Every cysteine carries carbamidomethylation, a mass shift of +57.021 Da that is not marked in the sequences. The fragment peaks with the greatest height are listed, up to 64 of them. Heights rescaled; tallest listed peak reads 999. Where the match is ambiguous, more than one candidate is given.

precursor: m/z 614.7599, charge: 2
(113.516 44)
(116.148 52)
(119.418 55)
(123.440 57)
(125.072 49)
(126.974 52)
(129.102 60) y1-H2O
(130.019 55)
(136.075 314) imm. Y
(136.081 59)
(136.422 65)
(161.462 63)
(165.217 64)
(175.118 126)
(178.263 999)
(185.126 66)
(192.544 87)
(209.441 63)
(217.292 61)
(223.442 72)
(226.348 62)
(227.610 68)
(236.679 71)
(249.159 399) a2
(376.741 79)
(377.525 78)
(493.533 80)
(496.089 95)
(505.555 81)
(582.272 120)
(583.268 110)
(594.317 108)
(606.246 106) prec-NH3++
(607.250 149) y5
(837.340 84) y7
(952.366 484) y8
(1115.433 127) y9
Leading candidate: LYDTECDNAK
Confidence: 90%
Chemical formula: C50H77N13O21S
Monoisotopic mass: 1227.5078 Da
Error: -2.1 ppm
Share of listed intensity explained: 36%
Cleavages seen: 4 of 9
Protein: Gamma-aminobutyric acid type B receptor subunit 2 (GABBR2, A0A096P125)

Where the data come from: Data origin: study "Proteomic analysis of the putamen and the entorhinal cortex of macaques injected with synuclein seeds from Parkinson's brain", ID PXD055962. Putamen and entorhinal cortex patches lysed in RIPA; 5 µg protein short SDS-PAGE, in-gel trypsin digestion, peptide extraction; label-free LC-MS/MS on Orbitrap Fusion Lumos. Conditions of this sample: organism: Papio (baboon). The sample was digested using trypsin. MS/MS on Orbitrap Fusion Lumos, fragmentation by HCD.